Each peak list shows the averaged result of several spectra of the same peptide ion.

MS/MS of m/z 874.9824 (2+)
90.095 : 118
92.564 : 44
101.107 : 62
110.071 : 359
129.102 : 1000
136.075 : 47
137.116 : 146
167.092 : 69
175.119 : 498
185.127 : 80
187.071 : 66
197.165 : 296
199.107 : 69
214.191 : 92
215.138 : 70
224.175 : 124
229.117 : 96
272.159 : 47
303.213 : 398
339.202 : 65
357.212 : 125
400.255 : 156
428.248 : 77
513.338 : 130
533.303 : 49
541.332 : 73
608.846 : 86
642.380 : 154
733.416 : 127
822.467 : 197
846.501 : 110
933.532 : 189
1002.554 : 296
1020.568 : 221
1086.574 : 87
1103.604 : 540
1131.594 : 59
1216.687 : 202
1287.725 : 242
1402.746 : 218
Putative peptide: KIDAIM[+57.0215]SSLSITEKR (prob. 0.99)
Elemental formula: C74H133N21O25S
Calculated mass: 1747.9502 Da
Explained intensity: 44%
Backbone bonds with an ion: 10 of 14
Source protein: Histidine-binding periplasmic protein (hisJ, P0AEU0)
Organism: Escherichia coli
Fragment annotation:
| m/z | ion |
|---|---|
| 101.107 | a1 |
| 175.119 | y1 |
| 185.127 | int. AI |
| 187.071 | int. DA |
| 214.191 | a2 |
| 215.138 | int. IT |
| 224.175 | b2-H2O |
| 229.117 | int. ID |
| 303.213 | y2 |
| 339.202 | b3-H2O |
| 357.212 | b3 |
| 400.255 | a4 |
| 428.248 | b4 |
| 513.338 | a5 |
| 533.303 | y4 |
| 541.332 | b5 |
| 733.416 | y6 |
| 846.501 | y7 |
| 933.532 | y8 |
| 1002.554 | y9-H2O |
| 1020.568 | y9 |

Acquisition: Organism(s): Escherichia coli. Acquired with HCD fragmentation.